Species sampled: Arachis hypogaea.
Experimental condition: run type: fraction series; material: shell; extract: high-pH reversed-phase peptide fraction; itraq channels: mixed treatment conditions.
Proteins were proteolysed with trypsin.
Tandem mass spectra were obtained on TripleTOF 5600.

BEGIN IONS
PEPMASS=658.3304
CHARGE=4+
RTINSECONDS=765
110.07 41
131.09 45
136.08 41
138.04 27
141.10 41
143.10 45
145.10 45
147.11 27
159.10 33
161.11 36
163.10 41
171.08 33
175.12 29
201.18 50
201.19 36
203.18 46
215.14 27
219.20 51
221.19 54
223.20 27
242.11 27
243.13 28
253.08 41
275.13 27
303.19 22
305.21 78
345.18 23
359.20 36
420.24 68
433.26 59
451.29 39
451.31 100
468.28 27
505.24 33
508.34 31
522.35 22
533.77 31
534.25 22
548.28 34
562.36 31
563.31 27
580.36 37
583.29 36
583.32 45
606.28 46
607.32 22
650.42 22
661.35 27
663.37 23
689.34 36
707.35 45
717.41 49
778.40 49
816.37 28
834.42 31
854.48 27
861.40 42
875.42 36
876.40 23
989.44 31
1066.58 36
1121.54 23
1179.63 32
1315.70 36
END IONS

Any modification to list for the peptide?
The answer is yes: an iTRAQ 8-plex tag on the N-terminus and an iTRAQ 8-plex tag on K19.

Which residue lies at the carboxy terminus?
That is lysine (K).

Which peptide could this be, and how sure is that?
(+304.21)-DEGTATATSALEIPDHHEK(+304.21), 99%

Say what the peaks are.
y1	451.31
y2	580.36
y3	717.41
y4	854.48
y6	1066.58
y6 2+	533.77
y7	1179.63
b1	420.24
b4	707.35
b5	778.40
y2-H2O	562.36
b4-H2O	689.34
int. TATA	345.18
immonium H	110.07
intact tag	305.21

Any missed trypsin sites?
Zero.

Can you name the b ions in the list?
b1, b4 and b5.

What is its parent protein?
Band 7 domain-containing protein (Ahy_B10g103993, A0A444X4I1), residues 365 to 383.